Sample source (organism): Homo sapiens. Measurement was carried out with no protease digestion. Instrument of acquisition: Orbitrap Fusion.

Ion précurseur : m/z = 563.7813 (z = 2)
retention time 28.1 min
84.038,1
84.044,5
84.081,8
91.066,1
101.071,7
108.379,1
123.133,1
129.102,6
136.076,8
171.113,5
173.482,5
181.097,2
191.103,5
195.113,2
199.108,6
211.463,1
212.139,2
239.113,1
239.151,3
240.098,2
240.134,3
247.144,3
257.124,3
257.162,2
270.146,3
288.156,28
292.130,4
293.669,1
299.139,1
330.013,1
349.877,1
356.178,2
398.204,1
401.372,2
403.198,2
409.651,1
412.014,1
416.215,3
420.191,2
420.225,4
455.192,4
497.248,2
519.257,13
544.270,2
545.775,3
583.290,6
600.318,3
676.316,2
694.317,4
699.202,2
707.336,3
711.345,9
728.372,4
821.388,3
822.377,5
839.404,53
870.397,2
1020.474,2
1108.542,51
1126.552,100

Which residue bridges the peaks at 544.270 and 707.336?
The two peaks differ by 163.066; this matches tyrosine (Y), residue mass 163.063.

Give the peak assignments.
- 191.103: y2+
- 288.156: y3+
- 416.215: y4+
- 544.270: y5+
- 707.336: y6+
- 870.397: y7+
- 257.162: b2+
- 420.225: b3+
- 583.290: b4+
- 711.345: b5+
- 356.178: b5++
- 839.404: b6+
- 519.257: b8++
- 270.146: y3-H2O+
- 398.204: y4-H2O+
- 239.151: b2-H2O+
- 240.134: b2-NH3+
- 403.198: b3-NH3+
- 694.317: b5-NH3+
- 821.388: b6-H2O+
- 822.377: b6-NH3+
- 1020.474: b8-NH3+
- 1126.552: precursor+
- 420.191: int(YQQ)
- 455.192: int(QYY)
- 84.044: imm. Q-NH3
- 84.081: imm. K-NH3
- 101.071: imm. Q
- 136.076: imm. Y

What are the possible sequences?
1) KQYYQQPTA (confident)

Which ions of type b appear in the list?
b2, b3, b4, b5, b6 and b8.

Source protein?
Zinc finger RNA-binding protein (ZFR, Q96KR1), residues 158 to 166.

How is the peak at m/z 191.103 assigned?
m/z 191.103: y2+, the last 2 residues (TA), charge 1+.